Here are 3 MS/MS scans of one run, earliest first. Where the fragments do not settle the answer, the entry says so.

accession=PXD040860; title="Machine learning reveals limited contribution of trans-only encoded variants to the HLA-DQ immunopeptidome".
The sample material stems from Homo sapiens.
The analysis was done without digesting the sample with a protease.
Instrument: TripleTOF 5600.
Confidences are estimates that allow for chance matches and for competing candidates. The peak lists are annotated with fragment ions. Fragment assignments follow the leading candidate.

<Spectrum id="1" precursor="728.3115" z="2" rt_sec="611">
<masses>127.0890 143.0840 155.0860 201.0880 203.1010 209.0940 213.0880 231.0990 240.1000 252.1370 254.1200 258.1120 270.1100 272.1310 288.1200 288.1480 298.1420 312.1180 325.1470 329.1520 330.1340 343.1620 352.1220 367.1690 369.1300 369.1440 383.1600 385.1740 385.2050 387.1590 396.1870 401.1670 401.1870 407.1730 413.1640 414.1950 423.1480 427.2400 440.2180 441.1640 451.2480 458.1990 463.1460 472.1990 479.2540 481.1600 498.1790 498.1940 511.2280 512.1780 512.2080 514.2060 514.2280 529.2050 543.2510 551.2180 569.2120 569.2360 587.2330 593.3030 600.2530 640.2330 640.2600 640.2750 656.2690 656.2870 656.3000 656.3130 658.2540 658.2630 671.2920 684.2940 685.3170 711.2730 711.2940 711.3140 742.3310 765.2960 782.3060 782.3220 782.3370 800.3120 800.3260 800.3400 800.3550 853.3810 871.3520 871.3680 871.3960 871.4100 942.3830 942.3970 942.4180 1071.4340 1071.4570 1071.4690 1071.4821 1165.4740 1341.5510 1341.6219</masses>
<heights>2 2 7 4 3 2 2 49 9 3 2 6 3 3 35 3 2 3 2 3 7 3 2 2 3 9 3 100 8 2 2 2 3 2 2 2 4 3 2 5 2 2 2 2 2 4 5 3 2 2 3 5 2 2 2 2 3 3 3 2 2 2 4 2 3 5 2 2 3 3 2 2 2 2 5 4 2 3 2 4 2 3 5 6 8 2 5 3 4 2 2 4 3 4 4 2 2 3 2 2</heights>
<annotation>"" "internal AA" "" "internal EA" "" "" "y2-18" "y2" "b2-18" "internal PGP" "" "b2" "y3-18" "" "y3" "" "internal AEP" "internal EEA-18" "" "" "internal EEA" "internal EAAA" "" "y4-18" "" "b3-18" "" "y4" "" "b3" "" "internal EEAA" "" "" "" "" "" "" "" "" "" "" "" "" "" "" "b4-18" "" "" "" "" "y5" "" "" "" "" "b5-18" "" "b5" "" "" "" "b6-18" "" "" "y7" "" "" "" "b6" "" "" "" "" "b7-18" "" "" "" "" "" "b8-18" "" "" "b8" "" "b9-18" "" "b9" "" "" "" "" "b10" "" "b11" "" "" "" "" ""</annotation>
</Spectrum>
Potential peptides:
- EQEEAAAAAAEPGPD, probability 99%

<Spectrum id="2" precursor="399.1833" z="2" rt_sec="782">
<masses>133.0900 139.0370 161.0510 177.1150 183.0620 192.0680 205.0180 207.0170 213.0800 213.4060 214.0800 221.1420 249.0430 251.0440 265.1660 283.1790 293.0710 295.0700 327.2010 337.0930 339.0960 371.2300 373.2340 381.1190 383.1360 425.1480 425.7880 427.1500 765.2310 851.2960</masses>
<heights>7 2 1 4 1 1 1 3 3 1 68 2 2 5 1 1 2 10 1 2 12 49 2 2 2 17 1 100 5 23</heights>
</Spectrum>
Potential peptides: no peptide assigned

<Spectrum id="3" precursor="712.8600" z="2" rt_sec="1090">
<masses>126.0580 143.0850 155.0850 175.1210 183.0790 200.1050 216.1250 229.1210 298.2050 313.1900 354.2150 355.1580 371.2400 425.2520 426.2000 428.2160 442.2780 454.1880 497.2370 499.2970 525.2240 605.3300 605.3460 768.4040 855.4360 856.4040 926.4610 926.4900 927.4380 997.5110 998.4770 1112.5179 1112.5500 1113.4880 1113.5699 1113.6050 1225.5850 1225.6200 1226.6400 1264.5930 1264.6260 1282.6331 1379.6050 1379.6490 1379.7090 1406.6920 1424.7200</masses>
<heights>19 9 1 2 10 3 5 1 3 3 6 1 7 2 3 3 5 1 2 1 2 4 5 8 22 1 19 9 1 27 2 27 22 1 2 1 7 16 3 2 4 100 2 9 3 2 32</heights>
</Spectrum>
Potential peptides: unknown